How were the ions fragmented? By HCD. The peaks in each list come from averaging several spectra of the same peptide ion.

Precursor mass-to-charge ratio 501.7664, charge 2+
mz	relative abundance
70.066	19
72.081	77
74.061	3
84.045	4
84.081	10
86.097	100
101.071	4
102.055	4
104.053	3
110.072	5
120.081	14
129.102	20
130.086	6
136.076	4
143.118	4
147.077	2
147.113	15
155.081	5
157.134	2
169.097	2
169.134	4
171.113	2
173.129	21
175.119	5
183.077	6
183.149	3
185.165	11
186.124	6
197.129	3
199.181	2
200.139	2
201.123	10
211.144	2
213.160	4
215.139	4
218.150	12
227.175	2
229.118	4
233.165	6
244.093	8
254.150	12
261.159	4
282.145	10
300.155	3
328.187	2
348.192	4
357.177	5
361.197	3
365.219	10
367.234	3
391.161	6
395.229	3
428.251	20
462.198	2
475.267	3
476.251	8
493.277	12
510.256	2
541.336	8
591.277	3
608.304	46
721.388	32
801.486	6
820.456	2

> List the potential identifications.
Q[-17.0265]AVLDQFAK - 0.99

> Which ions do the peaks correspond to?
imm. V 72.08; a1 84.05; imm. K-NH3 84.08; imm. L/I 86.10; imm. Q 101.07; imm. F 120.08; y1-H2O 129.10; y1-NH3 130.09; int. AV-CO 143.12; y1 147.11; a2 155.08; int. AV 171.11; b2 183.08; int. VL-CO 185.17; y2-H2O 200.14; y2-NH3 201.12; int. VL 213.16; y2 218.15; int. LD 229.12; int. DQ 244.09; a3 254.15; b3 282.15; int. VLD 328.19; y3-NH3 348.19; int. LDQ 357.18; y6^2+ 361.20; y3 365.22; a4 367.23; int. DQF 391.16; b4 395.23; int. DQFA 462.20; y4-H2O 475.27; y4-NH3 476.25; y4 493.28; b5 510.26; y5-NH3 591.28; y5 608.30; y6 721.39; y7 820.46